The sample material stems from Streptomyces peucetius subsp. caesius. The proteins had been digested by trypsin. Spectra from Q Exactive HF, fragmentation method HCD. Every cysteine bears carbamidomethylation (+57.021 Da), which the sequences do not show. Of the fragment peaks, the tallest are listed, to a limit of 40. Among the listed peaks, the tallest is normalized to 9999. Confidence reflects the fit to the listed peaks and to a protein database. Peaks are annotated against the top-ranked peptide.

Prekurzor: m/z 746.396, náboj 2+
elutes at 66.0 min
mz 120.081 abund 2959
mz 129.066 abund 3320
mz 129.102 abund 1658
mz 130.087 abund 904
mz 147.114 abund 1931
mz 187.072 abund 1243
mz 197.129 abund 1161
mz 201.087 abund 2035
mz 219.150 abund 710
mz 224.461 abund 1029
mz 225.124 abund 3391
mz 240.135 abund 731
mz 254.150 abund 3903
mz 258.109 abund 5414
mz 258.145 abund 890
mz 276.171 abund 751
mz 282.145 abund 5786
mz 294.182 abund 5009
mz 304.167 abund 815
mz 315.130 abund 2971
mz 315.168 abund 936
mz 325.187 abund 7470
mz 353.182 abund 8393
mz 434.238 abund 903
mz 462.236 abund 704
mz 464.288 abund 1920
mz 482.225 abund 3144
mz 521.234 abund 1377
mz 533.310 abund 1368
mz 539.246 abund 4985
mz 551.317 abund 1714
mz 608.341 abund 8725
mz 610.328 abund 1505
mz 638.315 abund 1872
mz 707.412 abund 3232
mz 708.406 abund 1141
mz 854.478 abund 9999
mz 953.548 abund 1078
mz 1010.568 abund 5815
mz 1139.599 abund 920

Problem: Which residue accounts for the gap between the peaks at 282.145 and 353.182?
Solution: They sit 71.037 apart, and that matches alanine (A) (residue mass 71.037).

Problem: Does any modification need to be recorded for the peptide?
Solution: Yes, the peptide bears cyclisation to pyroglutamate on the N-terminus.

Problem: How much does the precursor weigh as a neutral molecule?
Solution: 1490.777 Da [(m/z − 1.00728) × 2].

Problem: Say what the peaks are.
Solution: 147.114 y1, 294.182 y2, 464.288 y4, 551.317 y5, 608.341 y6, 707.412 y7, 854.478 y8, 953.548 y9, 1010.568 y10, 225.124 b2, 282.145 b3, 353.182 b4, 482.225 b5, 539.246 b6, 638.315 b7, 129.102 y1-H2O, 130.087 y1-NH3, 276.171 y2-H2O, 533.310 y5-H2O, 521.234 b6-H2O, 197.129 a2, 254.150 a3, 325.187 a4, 129.066 internal GA, 187.072 internal EG, 201.087 internal AE, 240.135 internal SGI-H2O, 258.109 internal GAE, 258.145 internal SGI, 304.167 internal GVF, 315.130 internal GAEG, 315.168 internal GSGI, 120.081 imm(F)

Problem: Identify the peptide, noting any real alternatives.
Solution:
1. [-17.0265]-QLGAEGVFVGSGIFK [0.99]